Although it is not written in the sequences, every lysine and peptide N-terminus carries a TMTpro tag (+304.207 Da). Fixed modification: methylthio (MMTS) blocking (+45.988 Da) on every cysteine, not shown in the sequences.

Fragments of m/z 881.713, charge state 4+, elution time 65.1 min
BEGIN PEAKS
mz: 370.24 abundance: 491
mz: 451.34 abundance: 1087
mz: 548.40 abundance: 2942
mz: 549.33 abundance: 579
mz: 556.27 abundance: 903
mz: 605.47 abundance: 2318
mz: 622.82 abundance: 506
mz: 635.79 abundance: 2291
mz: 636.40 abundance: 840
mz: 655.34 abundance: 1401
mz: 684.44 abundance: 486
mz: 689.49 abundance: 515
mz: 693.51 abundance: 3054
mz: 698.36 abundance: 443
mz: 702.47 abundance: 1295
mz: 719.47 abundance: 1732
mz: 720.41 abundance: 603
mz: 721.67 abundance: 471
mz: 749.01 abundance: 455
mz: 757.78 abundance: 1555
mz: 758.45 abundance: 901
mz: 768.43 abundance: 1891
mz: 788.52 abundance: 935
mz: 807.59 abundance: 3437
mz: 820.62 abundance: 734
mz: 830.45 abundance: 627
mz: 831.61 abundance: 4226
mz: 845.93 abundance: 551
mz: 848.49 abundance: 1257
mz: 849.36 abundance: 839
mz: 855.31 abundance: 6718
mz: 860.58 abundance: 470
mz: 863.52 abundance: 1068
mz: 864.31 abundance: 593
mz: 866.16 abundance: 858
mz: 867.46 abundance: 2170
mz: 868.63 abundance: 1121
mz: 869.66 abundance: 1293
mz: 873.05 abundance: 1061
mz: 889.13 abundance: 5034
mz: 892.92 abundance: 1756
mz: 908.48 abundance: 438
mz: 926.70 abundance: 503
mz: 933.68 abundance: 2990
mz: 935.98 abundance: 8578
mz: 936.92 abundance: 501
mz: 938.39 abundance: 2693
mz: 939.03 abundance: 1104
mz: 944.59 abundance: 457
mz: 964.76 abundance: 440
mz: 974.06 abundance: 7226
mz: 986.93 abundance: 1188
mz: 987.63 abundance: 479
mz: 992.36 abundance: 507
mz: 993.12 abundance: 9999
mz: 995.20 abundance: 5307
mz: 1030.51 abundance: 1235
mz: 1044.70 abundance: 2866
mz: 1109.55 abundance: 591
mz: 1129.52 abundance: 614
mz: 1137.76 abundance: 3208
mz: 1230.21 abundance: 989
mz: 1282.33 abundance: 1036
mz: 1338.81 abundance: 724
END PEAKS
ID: THTDSSEKELEPEAAEEALENGPK
Certainty: 99%
Mods: only the fixed ones
Formula: C132[13C]21H246N32[15N]6O55
Monoisotopic mass: 3522.8147 Da
Matched intensity: 51%
Backbone bonds with an ion: 10 of 23
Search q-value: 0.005
Protein: Golgi resident protein GCP60 (ACBD3, Q9H3P7)
Residues: 340-363
Measured neutral mass: 3522.823 Da
Annotation: {"993.12": "b22³⁺", "935.98": "b20³⁺", "974.06": "b21³⁺", "855.31": "b18³⁺", "831.61": "b17³⁺", "933.68": "b11²⁺", "548.40": "y2", "605.47": "y3", "892.92": "b19³⁺", "719.47": "y4", "655.34": "b12³⁺", "702.47": "y4-NH3", "848.49": "y5", "451.34": "y1", "1282.33": "b18²⁺", "788.52": "b16³⁺", "849.36": "y5 iso1", "1338.81": "b19²⁺", "720.41": "y4 iso1", "549.33": "y2 iso1", "944.59": "y6-NH3"}

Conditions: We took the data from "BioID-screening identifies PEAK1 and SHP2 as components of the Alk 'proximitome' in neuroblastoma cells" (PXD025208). The sample under study is from Homo sapiens. Sample conditions: strain: neuroblastoma cell line expressing inducible ALK-BirA*; material: cells; extract: streptavidin pull-down of biotinylated proteins. Cleaved with trypsin. MS instrument: Orbitrap Fusion Lumos | fragmentation: CID. Low-resolution MS/MS; allow 0.5 m/z on fragment masses.